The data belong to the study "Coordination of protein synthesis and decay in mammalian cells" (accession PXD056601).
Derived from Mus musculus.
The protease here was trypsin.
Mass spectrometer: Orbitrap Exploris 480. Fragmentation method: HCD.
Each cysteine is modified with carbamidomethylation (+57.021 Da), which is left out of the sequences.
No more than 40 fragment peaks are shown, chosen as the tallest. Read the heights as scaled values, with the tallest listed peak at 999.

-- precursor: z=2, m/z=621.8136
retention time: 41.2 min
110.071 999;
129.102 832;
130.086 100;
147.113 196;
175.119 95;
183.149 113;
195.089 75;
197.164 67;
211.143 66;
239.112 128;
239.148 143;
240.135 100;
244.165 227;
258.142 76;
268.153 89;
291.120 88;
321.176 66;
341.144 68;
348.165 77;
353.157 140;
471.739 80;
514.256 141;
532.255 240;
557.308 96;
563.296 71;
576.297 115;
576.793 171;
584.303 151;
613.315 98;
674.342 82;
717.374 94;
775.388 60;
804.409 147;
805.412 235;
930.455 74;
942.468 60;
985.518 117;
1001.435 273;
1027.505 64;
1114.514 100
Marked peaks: {"147.113": "y1 +K", "244.165": "y2 +P", "584.303": "y5 +PNE", "1001.435": "y9", "1114.514": "y10 +I", "129.102": "y1-18", "130.086": "y1-17"}
First choice: KIGACEPNEPK
Estimated confidence: probable
Other possibilities: -
Modifications: only the fixed ones; Formula: C52H87N15O18S; Bond coverage: 5 of 10; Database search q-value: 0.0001; Protein's organism: Mus musculus; Stretches of unproven order: G3-E6, P7-E9